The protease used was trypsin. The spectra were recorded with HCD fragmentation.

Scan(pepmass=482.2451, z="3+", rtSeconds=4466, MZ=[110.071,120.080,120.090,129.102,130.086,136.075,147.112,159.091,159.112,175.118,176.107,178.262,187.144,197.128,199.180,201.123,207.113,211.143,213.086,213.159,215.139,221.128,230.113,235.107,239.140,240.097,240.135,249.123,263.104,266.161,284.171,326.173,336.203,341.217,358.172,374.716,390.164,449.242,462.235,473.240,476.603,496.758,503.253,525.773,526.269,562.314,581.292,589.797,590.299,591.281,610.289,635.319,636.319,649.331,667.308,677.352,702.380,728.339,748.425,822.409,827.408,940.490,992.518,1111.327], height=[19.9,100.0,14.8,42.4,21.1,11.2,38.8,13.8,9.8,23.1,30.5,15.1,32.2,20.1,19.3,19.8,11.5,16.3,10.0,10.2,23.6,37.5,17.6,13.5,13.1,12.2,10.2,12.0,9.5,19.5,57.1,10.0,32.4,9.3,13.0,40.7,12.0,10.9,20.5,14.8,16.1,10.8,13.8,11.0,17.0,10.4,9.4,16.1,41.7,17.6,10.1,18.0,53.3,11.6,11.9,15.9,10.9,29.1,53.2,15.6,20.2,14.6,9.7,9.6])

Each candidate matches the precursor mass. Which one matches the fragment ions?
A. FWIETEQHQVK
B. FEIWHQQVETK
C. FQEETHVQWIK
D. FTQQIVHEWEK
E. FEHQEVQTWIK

Pick D, FTQQIVHEWEK.

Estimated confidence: 99%
Fragment ions: {"147.11": "y1", "462.24": "y3", "591.28": "y4", "728.34": "y5", "827.41": "y6", "940.49": "y7", "649.33": "y10(2+)", "249.12": "b2", "129.10": "y1-18", "130.09": "y1-17", "525.77": "y8-18(2+)", "526.27": "y8-17(2+)", "589.80": "y9-18(2+)", "590.30": "y9-17(2+)", "221.13": "a2", "341.22": "internal QIV", "358.17": "internal TQQ", "110.07": "imm(H)", "120.08": "imm(F)", "159.09": "imm(W)"}